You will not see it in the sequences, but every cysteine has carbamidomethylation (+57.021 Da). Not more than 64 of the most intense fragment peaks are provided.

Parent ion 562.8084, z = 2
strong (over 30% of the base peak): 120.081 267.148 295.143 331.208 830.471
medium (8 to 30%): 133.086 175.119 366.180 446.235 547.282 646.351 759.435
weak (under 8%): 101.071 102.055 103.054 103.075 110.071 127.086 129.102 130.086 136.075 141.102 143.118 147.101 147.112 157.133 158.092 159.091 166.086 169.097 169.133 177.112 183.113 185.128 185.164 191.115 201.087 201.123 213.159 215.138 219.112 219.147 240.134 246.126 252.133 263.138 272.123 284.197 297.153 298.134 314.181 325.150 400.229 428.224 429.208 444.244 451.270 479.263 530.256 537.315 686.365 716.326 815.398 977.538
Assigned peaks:
120.081 → imm F
157.133 → AL-28 internal
158.092 → y1-17
175.119 → y1
183.113 → VT-18 internal
185.128 → AL internal
185.164 → LV-28 internal
201.123 → VT internal
213.159 → LV internal
219.112 → FA internal
267.148 → a2
272.123 → N(deam)GV internal
284.197 → ALV internal
295.143 → b2
314.181 → y3-17
331.208 → y3
366.180 → b3
428.224 → y4-18
429.208 → y4-17
446.235 → y4
451.270 → a4
479.263 → b4
530.256 → y5-17
547.282 → y5
646.351 → y6
759.435 → y7
830.471 → y8
977.538 → y9
Candidate sequences:
* FFALVTN(deam)GVR (confidence 99%)
Modified residues: deamidation on N7
Mass error: -0.3 ppm
Explained intensity: 81%
Cleavages seen: 8 of 9
Source protein: 5'-AMP-activated protein kinase subunit gamma-1 (PRKAG1, P54619)
Protein positions: 61-70
Protein's organism: Homo sapiens

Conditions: The biological material was derived from Homo sapiens. Fragmentation by HCD.